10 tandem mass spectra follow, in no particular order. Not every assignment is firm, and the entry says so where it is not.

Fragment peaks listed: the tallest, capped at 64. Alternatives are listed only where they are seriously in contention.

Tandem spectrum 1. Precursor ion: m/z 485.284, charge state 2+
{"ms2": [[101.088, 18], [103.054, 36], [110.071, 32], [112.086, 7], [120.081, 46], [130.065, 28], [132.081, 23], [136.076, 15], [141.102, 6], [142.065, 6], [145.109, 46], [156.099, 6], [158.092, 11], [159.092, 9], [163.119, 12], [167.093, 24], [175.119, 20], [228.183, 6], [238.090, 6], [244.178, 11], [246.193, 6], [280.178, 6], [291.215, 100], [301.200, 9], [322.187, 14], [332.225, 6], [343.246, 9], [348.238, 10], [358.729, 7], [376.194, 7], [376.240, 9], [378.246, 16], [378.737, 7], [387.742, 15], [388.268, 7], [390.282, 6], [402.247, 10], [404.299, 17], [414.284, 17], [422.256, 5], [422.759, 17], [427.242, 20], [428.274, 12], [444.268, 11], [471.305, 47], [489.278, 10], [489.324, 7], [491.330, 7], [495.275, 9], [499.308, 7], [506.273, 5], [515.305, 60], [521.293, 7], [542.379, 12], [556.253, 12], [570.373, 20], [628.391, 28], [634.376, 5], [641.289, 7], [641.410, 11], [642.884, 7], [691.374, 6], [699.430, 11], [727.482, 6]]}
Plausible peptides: unassigned

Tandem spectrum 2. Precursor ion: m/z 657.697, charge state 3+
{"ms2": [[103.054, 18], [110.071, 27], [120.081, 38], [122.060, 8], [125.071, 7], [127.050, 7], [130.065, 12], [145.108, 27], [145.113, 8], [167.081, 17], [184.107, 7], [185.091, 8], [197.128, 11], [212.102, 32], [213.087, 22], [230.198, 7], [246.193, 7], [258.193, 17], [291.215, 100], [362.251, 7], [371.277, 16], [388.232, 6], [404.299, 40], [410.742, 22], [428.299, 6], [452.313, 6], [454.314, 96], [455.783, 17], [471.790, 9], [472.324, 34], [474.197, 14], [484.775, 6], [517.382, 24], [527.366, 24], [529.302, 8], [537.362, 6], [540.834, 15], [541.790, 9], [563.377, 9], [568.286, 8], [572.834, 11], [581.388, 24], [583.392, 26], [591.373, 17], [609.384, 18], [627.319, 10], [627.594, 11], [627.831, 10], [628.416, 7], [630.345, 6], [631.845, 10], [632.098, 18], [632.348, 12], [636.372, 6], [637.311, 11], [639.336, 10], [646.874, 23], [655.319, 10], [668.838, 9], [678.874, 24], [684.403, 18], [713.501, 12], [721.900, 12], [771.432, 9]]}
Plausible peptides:
  [+144.1021]-GVTSVSQIFHSPDLAIR - 0.50
Fragment ions:
472.32	y4
684.40	y6
771.43	y7
454.31	y4-H2O
110.07	immonium H
120.08	immonium F
145.11	cleaved tag

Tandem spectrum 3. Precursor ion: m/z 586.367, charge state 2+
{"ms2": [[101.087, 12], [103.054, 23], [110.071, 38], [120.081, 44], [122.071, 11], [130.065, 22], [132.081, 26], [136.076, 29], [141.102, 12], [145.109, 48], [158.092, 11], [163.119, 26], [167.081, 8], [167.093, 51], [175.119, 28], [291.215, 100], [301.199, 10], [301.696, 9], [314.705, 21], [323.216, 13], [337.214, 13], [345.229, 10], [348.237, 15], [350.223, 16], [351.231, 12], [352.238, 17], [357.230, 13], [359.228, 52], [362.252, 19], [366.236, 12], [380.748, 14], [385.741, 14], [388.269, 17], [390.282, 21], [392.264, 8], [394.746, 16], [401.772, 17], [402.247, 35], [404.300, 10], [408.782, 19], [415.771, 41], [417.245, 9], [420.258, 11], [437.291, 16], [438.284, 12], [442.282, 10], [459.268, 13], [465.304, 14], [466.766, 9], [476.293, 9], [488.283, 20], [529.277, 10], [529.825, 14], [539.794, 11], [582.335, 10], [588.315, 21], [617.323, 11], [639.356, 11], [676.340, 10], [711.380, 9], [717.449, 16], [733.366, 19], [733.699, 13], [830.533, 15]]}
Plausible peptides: no confident match

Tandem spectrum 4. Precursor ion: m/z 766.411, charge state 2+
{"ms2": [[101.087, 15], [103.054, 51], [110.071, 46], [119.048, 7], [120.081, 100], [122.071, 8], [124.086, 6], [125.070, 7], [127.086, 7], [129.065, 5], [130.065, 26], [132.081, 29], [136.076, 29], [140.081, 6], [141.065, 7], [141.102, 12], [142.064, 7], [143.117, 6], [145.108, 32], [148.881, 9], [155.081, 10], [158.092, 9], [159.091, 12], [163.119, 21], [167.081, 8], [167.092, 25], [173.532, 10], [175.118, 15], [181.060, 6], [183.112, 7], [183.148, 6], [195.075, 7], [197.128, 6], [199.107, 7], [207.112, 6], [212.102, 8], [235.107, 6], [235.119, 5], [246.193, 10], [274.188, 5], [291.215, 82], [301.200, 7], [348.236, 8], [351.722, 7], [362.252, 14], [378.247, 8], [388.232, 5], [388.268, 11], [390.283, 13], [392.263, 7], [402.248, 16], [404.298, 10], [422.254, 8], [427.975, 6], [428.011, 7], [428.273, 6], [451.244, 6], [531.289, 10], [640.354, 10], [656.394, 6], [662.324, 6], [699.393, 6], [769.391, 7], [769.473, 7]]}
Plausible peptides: no peptide assigned

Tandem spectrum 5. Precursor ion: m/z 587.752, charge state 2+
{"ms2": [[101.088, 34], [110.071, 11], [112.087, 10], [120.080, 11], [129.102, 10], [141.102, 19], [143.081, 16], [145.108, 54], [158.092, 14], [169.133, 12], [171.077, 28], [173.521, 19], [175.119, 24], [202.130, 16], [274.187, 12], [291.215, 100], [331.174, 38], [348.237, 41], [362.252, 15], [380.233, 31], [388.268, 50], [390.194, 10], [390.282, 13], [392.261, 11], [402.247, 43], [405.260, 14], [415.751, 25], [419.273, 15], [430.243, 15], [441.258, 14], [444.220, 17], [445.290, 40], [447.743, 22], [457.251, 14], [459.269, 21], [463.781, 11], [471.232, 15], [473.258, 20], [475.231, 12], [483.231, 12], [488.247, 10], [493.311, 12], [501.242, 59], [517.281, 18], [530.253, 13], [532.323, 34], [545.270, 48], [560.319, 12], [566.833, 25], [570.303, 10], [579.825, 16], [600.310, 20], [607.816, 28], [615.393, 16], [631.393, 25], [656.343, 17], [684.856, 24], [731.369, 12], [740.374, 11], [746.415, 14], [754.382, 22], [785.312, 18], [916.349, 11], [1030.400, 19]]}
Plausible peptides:
  [+144.1021]-NMGMDFC[+57.0215]R - 0.40
Fragment ions:
175.12	y1
785.31	y6
916.35	y7
390.19	b2
158.09	y1-NH3
112.09	immonium R-NH3
120.08	immonium F
145.11	cleaved tag

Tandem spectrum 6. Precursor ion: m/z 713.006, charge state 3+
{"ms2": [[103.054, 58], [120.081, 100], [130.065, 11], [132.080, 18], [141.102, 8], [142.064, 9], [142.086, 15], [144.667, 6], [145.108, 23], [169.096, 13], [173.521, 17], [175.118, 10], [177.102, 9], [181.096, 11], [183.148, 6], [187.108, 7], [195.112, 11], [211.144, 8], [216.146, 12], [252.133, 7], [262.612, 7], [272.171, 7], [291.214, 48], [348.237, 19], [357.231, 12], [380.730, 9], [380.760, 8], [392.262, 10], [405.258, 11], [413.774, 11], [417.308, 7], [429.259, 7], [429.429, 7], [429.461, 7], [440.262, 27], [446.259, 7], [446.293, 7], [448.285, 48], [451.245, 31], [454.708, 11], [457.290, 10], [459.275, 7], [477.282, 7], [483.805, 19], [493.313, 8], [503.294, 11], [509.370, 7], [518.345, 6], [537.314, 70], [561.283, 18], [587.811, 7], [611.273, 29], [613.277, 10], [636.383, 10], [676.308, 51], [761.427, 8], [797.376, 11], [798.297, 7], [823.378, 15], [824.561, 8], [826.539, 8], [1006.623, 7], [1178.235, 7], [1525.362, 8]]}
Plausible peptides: not identified

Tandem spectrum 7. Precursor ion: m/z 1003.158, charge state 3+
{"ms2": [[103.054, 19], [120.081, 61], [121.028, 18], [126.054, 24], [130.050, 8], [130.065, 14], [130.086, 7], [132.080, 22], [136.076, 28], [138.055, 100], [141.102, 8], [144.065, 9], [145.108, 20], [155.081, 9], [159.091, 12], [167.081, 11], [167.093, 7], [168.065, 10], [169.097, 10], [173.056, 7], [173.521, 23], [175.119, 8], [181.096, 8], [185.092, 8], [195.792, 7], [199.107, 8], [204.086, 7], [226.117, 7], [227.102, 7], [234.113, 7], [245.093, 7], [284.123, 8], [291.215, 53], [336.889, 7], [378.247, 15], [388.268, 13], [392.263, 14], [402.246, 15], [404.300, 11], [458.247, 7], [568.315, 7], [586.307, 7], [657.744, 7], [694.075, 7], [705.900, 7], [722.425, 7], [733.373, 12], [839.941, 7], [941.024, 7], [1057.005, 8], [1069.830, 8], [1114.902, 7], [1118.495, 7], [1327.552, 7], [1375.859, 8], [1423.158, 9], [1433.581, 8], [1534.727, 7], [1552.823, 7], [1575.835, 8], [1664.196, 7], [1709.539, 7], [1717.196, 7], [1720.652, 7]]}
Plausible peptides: not identified

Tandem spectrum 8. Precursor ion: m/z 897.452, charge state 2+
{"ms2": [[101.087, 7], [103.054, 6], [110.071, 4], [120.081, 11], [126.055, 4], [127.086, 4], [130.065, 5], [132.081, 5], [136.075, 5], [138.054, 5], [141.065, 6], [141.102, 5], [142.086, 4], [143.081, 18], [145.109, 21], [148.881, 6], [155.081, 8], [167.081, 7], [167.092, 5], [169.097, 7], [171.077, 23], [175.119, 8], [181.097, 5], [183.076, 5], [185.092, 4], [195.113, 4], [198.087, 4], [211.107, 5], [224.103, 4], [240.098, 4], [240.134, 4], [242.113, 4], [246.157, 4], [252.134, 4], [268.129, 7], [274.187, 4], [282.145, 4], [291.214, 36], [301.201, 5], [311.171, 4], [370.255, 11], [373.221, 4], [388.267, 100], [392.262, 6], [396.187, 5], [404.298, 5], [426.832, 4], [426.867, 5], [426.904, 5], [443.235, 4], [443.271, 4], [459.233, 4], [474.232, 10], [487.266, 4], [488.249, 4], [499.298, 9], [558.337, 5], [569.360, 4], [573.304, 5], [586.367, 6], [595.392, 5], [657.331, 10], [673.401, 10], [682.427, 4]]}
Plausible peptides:
  [+144.1021]-ITC[+57.0215]TEEGWSPTPK[+144.1021] - 0.30
Fragment ions:
291.21	y1
388.27	y2
586.37	y4
673.40	y5
274.19	y1-NH3
370.26	y2-H2O
145.11	cleaved tag

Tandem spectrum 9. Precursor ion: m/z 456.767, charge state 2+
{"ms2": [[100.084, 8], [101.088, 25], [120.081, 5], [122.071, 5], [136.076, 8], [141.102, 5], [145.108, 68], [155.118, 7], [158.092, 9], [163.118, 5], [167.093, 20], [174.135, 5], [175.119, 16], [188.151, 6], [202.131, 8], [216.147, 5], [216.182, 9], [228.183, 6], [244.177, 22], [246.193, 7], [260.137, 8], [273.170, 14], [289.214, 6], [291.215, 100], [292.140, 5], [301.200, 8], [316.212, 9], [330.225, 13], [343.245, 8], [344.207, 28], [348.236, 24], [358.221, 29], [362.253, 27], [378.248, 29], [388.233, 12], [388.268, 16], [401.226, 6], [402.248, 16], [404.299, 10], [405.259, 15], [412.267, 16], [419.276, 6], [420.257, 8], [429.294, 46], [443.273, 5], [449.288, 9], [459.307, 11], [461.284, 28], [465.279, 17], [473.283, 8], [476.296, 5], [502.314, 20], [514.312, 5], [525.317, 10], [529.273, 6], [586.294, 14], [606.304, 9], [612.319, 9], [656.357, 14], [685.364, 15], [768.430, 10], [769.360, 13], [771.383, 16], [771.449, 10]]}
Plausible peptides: no reliable match

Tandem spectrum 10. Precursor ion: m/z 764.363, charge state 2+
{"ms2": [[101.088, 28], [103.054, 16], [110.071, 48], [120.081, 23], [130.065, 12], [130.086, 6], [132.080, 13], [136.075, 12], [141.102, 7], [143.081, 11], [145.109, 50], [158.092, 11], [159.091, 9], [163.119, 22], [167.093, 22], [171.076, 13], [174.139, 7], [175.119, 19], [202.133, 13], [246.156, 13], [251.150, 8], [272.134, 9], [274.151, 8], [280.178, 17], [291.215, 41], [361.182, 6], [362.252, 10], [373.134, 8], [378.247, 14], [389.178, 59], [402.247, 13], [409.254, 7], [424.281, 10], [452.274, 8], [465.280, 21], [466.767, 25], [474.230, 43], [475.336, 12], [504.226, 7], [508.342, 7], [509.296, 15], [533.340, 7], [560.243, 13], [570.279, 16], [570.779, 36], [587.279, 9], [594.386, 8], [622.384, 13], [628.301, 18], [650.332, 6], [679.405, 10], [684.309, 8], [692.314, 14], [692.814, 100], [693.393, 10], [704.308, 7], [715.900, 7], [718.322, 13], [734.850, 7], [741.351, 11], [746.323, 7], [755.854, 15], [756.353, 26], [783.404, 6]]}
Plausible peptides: none found

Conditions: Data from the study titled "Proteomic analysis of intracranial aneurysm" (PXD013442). Organism of origin: Homo sapiens. Recorded for this sample: material: brain vessel tissue; groups in itraq mix: control and three intracranial aneurysm subgroups (pooled). The proteins were cleaved with trypsin. Acquisition details: instrument LTQ Orbitrap, fragmentation HCD.